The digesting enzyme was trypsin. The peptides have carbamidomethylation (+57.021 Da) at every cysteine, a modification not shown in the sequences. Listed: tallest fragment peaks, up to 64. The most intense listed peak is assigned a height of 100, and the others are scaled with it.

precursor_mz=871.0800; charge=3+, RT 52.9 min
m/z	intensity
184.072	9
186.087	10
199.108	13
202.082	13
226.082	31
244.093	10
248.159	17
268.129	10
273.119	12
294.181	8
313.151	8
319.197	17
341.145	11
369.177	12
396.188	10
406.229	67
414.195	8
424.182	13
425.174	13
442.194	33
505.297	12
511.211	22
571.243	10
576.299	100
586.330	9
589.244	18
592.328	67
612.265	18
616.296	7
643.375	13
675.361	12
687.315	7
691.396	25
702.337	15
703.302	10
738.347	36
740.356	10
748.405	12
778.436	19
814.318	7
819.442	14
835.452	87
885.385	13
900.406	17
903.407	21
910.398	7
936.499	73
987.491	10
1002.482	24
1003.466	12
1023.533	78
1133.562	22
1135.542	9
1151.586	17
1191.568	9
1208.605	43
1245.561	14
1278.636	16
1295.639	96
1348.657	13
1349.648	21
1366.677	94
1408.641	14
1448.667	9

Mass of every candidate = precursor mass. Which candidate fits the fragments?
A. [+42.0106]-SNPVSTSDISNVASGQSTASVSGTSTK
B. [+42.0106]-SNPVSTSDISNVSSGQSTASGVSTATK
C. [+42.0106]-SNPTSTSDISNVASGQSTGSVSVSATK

Answer: C, [+42.0106]-SNPTSTSDISNVASGQSTGSVSVSATK.

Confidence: very high, 99%
Matched peaks: 184.072 int(SN-H2O), 186.087 int(GQ), 199.108 int(PT), 202.082 int(SN), 226.082 b_2-H2O, 244.093 b_2, 248.159 y_2, 273.119 int(SGQ), 313.151 a_3, 319.197 y_3, 341.145 b_3, 406.229 y_4, 414.195 a_4, 424.182 b_4-H2O, 442.194 b_4, 505.297 y_5, 511.211 b_5-H2O, 576.299 y_12 2+, 589.244 int(PTSTSD), 592.328 y_6, 612.265 b_6-H2O, 691.396 y_7, 778.436 y_8, 814.318 b_8-H2O, 835.452 y_9, 936.499 y_10, 1023.533 y_11, 1151.586 y_12, 1191.568 y_13-NH3, 1208.605 y_13, 1245.561 b_12, 1295.639 y_14, 1348.657 y_15-H2O, 1349.648 y_15-NH3, 1366.677 y_15